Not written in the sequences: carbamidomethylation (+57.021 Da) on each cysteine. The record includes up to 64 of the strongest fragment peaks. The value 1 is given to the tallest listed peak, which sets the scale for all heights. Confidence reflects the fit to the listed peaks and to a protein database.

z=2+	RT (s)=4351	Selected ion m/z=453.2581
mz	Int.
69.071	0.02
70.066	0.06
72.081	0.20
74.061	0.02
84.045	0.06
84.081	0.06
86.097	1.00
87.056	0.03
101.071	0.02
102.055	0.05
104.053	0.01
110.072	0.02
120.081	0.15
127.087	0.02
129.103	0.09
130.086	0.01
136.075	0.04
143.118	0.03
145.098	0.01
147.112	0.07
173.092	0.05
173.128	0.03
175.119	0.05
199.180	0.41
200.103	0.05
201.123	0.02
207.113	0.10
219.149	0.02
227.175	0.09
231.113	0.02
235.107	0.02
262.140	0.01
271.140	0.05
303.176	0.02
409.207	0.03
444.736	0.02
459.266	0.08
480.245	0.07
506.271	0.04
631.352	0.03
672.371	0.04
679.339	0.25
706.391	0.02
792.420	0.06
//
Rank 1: IIAQAFDK
How sure: high, 99%
Mods: none
Molecular formula: C42H68N10O12
Mass error: -0.2 ppm
Matched intensity: 70%
Bond coverage: 6 of 7
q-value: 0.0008
Assigned peaks: immonium Q-NH3 at 84.045 | immonium K-NH3 at 84.081 | immonium L/I at 86.097 | immonium Q at 101.071 | immonium F at 120.081 | y1-H2O at 129.103 | y1-NH3 at 130.086 | y1 at 147.112 | a2 at 199.180 | AQ internal at 200.103 | b2 at 227.175 | y2 at 262.140 | AQA internal at 271.140 | y3 at 409.207 | y4 at 480.245 | y6 at 679.339 | y7 at 792.420

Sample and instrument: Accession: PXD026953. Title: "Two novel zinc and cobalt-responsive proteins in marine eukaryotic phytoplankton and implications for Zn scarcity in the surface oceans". Conditions of this sample: organism: Thalassiosira pseudonana; strain: CCMP1335; material: whole cells; treatment: zinc added (no cobalt); time: log phase; medium: EDTA-buffered trace metal seawater medium. Protease used: trypsin. MS instrument: Q Exactive.